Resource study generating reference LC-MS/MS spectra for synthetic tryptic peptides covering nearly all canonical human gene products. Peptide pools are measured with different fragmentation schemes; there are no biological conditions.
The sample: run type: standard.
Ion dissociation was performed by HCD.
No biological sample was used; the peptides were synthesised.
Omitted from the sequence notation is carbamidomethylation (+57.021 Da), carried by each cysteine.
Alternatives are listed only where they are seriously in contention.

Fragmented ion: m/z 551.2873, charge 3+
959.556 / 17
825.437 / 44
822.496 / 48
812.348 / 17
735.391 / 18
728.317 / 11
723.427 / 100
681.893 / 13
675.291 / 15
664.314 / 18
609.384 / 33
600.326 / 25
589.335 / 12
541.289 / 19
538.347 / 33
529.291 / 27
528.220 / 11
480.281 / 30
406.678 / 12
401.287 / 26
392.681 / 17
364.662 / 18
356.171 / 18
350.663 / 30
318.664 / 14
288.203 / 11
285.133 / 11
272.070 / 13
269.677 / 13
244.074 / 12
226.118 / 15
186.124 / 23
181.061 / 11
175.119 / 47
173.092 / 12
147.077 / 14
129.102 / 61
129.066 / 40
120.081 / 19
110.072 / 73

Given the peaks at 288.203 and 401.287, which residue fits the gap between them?
Between the peaks lies a gap of 113.084, matching leucine or isoleucine (L/I), for which the residue mass is 113.084.

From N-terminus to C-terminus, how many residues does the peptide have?
14 amino acid residues.

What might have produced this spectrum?
ECGKAFHVNAHLIR (secure, 99%)

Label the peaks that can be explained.
110.07 (imm(H)); 120.08 (imm(F)); 175.12 (y1); 186.12 (internal GK); 269.68 (y4^2+); 272.07 (b2-H2O); 285.13 (internal FH); 288.20 (y2); 356.17 (internal AFH); 401.29 (y3); 406.68 (b7-H2O^2+); 480.28 (y8^2+); 528.22 (b5-H2O); 538.35 (y4); 589.34 (y10^2+); 609.38 (y5); 675.29 (b6-H2O); 681.89 (y12^2+); 723.43 (y6); 812.35 (b7-H2O); 822.50 (y7); 959.56 (y8)

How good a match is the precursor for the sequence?
The expected m/z is 551.2877, making the error -0.7 ppm.

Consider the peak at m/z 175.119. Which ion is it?
The ion y1 accounts for m/z 175.119: the last residue (R), charge 1+.